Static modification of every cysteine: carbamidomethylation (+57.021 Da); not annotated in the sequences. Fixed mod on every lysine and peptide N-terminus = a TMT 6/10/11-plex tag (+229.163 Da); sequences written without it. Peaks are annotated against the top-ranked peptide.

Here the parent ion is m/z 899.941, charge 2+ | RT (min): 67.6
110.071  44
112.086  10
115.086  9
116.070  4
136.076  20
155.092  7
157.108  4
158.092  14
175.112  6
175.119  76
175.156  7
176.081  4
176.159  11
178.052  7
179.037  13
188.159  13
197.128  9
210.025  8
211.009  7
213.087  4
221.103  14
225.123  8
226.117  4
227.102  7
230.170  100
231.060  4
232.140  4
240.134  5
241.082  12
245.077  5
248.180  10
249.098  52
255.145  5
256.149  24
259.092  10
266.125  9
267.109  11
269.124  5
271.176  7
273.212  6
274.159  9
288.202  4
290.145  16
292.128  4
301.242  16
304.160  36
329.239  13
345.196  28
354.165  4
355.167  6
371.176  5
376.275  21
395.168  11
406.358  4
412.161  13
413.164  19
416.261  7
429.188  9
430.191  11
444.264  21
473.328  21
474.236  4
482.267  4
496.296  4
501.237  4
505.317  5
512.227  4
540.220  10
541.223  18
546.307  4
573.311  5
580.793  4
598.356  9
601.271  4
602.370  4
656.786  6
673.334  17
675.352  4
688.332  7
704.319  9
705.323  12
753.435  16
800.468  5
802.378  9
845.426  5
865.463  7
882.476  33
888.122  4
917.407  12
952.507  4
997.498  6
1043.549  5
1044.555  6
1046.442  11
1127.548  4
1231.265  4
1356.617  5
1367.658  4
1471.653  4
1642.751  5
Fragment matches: 175.119 y(1) +R; 288.202 y(2) +L; 753.435 y(6); 882.476 y(7) +E; 997.498 y(8) +N[Deamidated]; 329.239 b(1) +V; 444.264 b(2) +D; 673.334 b(4) +ND; 802.378 b(5) +E; 917.407 b(6) +N[Deamidated]; 1046.442 b(7) +E; 157.108 y(1)-H2O; 158.092 y(1)-NH3; 271.176 y(2)-NH3; 704.319 b(10)-NH3++; 301.242 a(1); 395.168 internal-EHQ; 110.071 immonium H; 112.086 immonium R-NH3; 230.170 tag ion
Likeliest peptide: VDNDEN[Deamidated]EHQLSLR - almost certain, 99%
Backbone bonds with an ion: 8 of 12 | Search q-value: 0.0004 | Species: Homo sapiens | Residues whose order the peaks leave open: N3-D4, H8-S11

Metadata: Sample organism: Homo sapiens. Conditions of this sample: strain: KKU-100; material: biliary tract cancer cells; extract: whole proteome. The digestion used trypsin. Recorded on Q Exactive.